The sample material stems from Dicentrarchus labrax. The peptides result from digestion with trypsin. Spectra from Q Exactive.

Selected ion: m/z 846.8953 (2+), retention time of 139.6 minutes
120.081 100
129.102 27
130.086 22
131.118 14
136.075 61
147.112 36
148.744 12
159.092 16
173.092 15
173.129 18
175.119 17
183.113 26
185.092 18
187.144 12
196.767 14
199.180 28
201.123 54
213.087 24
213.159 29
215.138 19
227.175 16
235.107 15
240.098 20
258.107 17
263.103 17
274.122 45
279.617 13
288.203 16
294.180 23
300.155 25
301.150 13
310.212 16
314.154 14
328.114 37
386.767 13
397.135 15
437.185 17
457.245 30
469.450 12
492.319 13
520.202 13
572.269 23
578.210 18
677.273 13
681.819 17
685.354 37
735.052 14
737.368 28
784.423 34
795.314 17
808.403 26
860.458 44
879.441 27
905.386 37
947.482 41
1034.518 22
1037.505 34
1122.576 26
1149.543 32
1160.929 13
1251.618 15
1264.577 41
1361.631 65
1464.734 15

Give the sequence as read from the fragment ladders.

Precursor: m/z 846.8953; charge: 2+; neutral mass: 1691.776 Da.

Series: y; read from: C-terminus; start: water plus a proton (19.018):
y1 147.112: +128.094 = K
y2 294.180: +147.068 = F
y3 457.245: +163.065 = Y
y4 572.269: +115.024 = D
y5 685.354: +113.085 = L/I
y6 784.423: +99.069 = V
y7 947.482: +163.059 = Y
y8 1034.518: +87.036 = S
y9 1149.543: +115.025 = D
y10 1264.577: +115.034 = D
y11 1361.631: +97.054 = P
From the last y ion up to MH+: 331.15 = an open gap

These steps get as far as (331.15 Da)PDDSYVLDYFK, leaving the gaps open. L is written for L/I.

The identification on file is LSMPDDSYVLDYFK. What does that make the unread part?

- LSM: calculated 331.157, observed 331.15
Calculated mass 1691.775 Da; observed 1691.776 Da.

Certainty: 99%
Matched peaks: immonium F 120.081, y11 1361.631, immonium Y 136.075, b2 201.123, y7 947.482, y10 1264.577, y5 685.354, internal PDD 328.114, y1 147.112, y6 784.423, y9 1149.543, y3 457.245, internal VL 213.159, y1-18 129.102, b2-18 183.113, internal PD 213.087, y2 294.180, y4 572.269, y8 1034.518, y1-17 130.086, internal PD-28 185.092, a2 173.129, internal PDDSY 578.210, b3-18 314.154, internal PDDSYV 677.273
Probable second peptide in the scan: LC(+57.02)YVALDFEQEMGTAASSSSLEK, 3+, precursor 846.06. Ions: b2 274.122, b3 437.185, y7 737.368, y8 808.403, y9 879.441, y11 1037.505